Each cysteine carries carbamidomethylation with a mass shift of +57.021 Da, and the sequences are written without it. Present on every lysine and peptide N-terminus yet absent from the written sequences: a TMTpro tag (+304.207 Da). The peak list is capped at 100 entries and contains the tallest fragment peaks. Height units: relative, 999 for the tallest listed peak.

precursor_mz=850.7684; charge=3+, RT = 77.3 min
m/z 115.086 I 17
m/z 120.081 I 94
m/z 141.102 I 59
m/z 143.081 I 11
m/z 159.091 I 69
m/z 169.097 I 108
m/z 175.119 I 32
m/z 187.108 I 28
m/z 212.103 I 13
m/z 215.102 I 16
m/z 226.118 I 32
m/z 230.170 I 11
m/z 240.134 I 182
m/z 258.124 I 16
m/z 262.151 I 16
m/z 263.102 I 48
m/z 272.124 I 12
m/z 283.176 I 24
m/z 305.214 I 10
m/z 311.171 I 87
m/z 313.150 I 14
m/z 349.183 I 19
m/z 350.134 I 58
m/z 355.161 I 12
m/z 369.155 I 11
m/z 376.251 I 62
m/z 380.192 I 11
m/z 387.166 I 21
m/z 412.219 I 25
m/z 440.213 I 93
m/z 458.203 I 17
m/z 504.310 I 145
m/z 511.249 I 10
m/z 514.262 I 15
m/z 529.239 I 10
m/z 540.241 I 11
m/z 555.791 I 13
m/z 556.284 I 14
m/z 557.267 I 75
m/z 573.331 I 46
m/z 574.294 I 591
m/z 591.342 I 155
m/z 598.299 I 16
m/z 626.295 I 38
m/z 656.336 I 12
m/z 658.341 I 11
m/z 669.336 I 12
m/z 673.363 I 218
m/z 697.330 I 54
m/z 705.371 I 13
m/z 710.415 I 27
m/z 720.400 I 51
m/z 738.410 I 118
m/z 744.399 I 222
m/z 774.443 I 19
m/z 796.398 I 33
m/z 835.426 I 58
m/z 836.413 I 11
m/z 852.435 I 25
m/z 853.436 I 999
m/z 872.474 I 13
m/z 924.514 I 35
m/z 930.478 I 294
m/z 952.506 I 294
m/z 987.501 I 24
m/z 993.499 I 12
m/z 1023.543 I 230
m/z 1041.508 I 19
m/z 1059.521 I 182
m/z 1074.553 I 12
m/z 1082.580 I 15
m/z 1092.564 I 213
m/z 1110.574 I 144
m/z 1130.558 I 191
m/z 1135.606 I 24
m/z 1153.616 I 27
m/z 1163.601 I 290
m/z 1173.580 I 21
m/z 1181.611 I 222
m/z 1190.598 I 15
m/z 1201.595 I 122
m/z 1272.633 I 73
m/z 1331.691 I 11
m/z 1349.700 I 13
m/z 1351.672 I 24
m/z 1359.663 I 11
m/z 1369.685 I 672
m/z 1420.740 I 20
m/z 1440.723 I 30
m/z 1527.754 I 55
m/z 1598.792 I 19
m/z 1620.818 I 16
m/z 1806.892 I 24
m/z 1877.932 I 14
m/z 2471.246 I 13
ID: AQSFDVASAPAAAEWAVPQSSR
Estimated probability: 0.99
Mods: only the fixed ones | Molecular formula: C106[13C]7H173N29[15N]2O36 | Error: -0.1 ppm | Share of listed intensity explained: 94% | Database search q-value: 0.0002 | Protein: Intersectin-1 (Itsn1, Q9WVE9) | Position in protein: 201-222 | Protein's organism: Rattus norvegicus
Marked peaks: 853.436 (b5), 1369.685 (y13), 574.294 (y5), 952.506 (b6), 930.478 (y8), 1163.601 (b9-H2O), 1023.543 (b7), 1181.611 (b9), 744.399 (y7), 673.363 (y6), 1092.564 (b8-H2O), 1130.558 (y10), 240.134 (internal APA), 1059.521 (y9), 591.342 (b3), 504.310 (b2), 1110.574 (b8), 1201.595 (y11), 738.410 (b4), 169.097 (internal AP), 120.081 (Imm-F), 440.213 (internal PAAAE), 311.171 (internal APAA), 557.267 (y5-NH3), 1272.633 (y12), 159.091 (Imm-W), 376.251 (b1), 141.102 (internal AP-CO), 350.134 (internal SFD), 835.426 (b5-H2O), 1527.754 (y15), 720.400 (b4-H2O), 263.102 (internal FD), 573.331 (b3-H2O), 626.295 (internal PAAAEW), 924.514 (a6), 175.119 (y1), 226.118 (internal PQ), 1440.723 (y14), 187.108 (internal DV-CO), 710.415 (a4), 1153.616 (a9), 412.219 (internal VPQS), 1351.672 (y13-H2O), 1806.892 (b15), 387.166 (internal AEW), 1420.740 (b12), 349.183 (y3), 1598.792 (y16), 1041.508 (y9-H2O), 458.203 (internal AAEW), 115.086 (internal AA-CO), 262.151 (y2), 215.102 (internal DV), 258.124 (internal WA), 1620.818 (b14), 1082.580 (a8), 313.150 (internal PQS), 1877.932 (b16), 556.284 (y5-H2O), 1349.700 (b11), 272.124 (internal AAE), 656.336 (y6-NH3), 143.081 (internal AA), 836.413 (b5-NH3), 1331.691 (b11-H2O), 369.155 (internal AEW-H2O), 305.214 (tag ion)

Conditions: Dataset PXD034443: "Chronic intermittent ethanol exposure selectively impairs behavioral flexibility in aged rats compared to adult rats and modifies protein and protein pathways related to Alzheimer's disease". Taxon: Rattus norvegicus. Experimental condition: material: hippocampus; time: young adult (8 weeks old at start); tmt mix: ethanol gavage and water gavage rats; fraction: 23. Digestion protease: trypsin. MS used: Q Exactive HF.